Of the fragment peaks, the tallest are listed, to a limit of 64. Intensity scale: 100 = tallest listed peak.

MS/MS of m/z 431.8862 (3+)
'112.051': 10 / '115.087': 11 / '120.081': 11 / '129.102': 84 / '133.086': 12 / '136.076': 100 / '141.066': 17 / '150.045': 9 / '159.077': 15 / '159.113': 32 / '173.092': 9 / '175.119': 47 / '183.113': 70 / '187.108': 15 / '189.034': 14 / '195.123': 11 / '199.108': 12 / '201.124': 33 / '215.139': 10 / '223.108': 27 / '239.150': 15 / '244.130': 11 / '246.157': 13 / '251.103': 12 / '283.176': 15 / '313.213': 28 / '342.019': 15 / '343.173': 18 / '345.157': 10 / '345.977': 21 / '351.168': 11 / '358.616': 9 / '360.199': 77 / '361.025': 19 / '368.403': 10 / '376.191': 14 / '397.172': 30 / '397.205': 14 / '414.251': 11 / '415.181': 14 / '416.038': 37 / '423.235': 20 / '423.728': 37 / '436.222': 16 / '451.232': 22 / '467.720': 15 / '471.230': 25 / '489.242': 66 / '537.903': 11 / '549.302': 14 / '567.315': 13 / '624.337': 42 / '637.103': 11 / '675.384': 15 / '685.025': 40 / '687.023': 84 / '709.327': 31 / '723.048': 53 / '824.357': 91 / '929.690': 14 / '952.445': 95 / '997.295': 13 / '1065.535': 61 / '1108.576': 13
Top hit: EVIKDGYENAR
P(correct): 99%
Modified residues: none
Formula: C55H88N16O20
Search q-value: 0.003
Order not fixed by the main ion series: E1-V2, G6-Y7
Marked peaks:
175.119,y1
246.157,y2
360.199,y3
489.242,y4
709.327,y6
824.357,y7
952.445,y8
1065.535,y9
343.173,y3-NH3
471.230,y4-H2O
467.720,y8-H2O++
567.315,b5-H2O
624.337,b6-H2O
201.124,a2
244.130,internal KD
136.076,imm Y

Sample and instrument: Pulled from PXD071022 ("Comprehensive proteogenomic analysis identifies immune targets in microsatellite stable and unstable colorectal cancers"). The sample is from Homo sapiens. Recorded for this sample: material: primary tumor tissue (colon); clinical group: colorectal adenocarcinoma; extract: HLA class I peptides (W6/32 immunoprecipitation). Was there a digestion step? No, the peptides were measured without protease treatment. Instrument of acquisition: Orbitrap Ascend.